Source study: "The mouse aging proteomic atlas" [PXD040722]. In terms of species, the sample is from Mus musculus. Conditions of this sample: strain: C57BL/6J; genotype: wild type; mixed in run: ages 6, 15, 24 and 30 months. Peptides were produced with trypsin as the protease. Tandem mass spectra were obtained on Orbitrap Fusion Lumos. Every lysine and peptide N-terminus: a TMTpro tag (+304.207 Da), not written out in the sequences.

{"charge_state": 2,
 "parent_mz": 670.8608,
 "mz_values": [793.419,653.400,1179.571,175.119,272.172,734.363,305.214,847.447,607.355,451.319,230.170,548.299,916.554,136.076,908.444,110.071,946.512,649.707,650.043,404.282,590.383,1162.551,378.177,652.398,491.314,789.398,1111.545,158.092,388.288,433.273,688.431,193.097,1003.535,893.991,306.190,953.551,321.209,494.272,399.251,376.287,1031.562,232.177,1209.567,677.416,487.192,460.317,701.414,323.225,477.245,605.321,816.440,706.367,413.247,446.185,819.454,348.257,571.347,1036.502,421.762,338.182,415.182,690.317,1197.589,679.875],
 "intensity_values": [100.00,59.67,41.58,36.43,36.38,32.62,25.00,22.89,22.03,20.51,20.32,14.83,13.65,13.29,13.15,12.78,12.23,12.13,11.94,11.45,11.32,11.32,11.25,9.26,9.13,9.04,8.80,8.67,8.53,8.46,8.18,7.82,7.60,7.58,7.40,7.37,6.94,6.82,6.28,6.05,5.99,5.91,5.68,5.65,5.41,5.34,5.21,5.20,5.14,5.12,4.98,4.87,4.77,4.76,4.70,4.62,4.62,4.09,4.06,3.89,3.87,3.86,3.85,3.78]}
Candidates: {"QDGELVGYR": 0.99}
Modifications: only the fixed ones
Chemical formula: C52[13C]7H94N14[15N]2O19
Error: +1.0 ppm
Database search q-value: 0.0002
Species: Mus musculus
Observed mass: 1339.707 Da
Residues the ladder does not order: none
Marked peaks: 175.119 [y1 +R] | 338.182 [y2 +Y] | 494.272 [y4 +VG] | 607.355 [y5 +L] | 793.419 [y7 +GE] | 908.444 [y8 +D] | 433.273 [b1 +Q] | 548.299 [b2 +D] | 605.321 [b3 +G] | 734.363 [b4 +E] | 847.447 [b5 +L] | 946.512 [b6 +V] | 1003.535 [b7 +G] | 158.092 [y1-NH3] | 378.177 [y3-NH3] | 477.245 [y4-NH3] | 706.367 [a4] | 819.454 [a5] | 415.182 [internal DGEL] | 136.076 [imm(Y)] | 305.214 [tag ion]